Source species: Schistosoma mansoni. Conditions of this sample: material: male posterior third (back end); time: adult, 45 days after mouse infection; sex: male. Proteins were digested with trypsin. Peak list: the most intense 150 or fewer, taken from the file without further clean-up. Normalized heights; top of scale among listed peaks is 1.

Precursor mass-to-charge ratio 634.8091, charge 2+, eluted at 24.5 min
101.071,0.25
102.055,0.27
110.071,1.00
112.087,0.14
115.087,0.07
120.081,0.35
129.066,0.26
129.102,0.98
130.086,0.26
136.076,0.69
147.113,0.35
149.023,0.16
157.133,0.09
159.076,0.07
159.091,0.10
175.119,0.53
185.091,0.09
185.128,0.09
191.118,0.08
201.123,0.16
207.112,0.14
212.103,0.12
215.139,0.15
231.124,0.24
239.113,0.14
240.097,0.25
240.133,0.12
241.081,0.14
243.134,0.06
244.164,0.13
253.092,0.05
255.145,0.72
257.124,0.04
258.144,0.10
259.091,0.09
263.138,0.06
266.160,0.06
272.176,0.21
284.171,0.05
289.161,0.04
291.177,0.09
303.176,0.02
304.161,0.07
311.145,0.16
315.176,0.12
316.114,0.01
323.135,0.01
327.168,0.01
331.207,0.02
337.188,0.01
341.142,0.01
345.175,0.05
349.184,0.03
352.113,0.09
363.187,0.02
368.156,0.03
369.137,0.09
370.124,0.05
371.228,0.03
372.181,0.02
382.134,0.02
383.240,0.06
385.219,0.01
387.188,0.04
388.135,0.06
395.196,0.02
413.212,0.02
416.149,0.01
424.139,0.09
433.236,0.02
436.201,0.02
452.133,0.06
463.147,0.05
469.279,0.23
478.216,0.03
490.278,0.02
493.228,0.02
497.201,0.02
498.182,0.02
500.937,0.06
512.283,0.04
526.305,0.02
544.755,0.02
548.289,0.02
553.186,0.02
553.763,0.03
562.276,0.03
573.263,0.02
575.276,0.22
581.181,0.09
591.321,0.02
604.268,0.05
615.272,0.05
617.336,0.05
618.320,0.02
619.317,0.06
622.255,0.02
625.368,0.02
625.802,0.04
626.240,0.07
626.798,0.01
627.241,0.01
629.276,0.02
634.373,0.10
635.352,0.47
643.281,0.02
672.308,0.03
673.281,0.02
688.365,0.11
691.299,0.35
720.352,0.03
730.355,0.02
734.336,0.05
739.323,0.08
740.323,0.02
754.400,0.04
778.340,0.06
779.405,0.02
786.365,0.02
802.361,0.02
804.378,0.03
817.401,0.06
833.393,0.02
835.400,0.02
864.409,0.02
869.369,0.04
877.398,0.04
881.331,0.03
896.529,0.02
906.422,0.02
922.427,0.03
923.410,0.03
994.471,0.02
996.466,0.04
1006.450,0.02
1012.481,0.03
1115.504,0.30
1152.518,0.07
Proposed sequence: QQEEELEKHV (0.99)
PTMs: none; Calculated monoisotopic mass: 1267.6044 Da; Intensity explained: 25%; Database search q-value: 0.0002; Taxon: Schistosoma mansoni; Residues the ladder does not order: H9-V10
Labelled peaks: a1 at 101.071; immonium E at 102.055; immonium H at 110.071; b2-H2O at 239.113; b2-NH3 at 240.097; y2 at 255.145; b2 at 257.124; b3-H2O at 368.156; b3-NH3 at 369.137; int(EEE-H2O) at 370.124; int(LEK) at 371.228; y3 at 383.240; int(EEE) at 388.135; b4-H2O at 497.201; b4-NH3 at 498.182; y4 at 512.283; y9-NH3^2+ at 562.276; y5 at 625.368; precursor-H2O^2+ at 625.802; b5-H2O at 626.240; b5-H2O 13C at 627.241; b6-H2O at 739.323; b6-H2O 13C at 740.323; y6 at 754.400; y8-H2O at 994.471; b8-H2O at 996.466; y8 at 1012.481